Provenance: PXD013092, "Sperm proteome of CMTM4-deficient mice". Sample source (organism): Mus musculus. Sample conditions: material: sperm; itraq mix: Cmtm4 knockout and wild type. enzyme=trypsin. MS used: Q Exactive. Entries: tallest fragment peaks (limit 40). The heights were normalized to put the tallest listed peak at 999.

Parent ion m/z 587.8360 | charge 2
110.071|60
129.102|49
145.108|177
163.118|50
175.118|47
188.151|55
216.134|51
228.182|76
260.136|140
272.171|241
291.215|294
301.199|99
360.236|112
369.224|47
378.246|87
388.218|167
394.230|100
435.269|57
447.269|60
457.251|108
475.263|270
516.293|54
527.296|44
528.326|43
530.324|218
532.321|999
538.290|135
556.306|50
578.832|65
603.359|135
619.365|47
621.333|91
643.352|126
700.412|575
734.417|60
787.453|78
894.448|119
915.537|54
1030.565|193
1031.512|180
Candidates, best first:
1. DSK[iTRAQ4plex]PAPGSK[iTRAQ4plex], 99%
Mods: an iTRAQ 4-plex tag on K3 and an iTRAQ 4-plex tag on K9
Error: -1.9 ppm
Bonds covered: 7 of 8
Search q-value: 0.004
Residues the ladder does not order: S2-K3
Peak identities:
291.215,y(1)+
378.246,y(2)+
435.269,y(3)+
532.321,y(4)+
603.359,y(5)+
700.412,y(6)+
530.324,y(8)++
475.263,b(3)+
643.352,b(5)+
360.236,y(2)-H2O+
457.251,b(3)-H2O+
447.269,a(3)+
578.832,p-H2O++
528.326,internal SK[iTRAQ4plex]PA
145.108,whole tag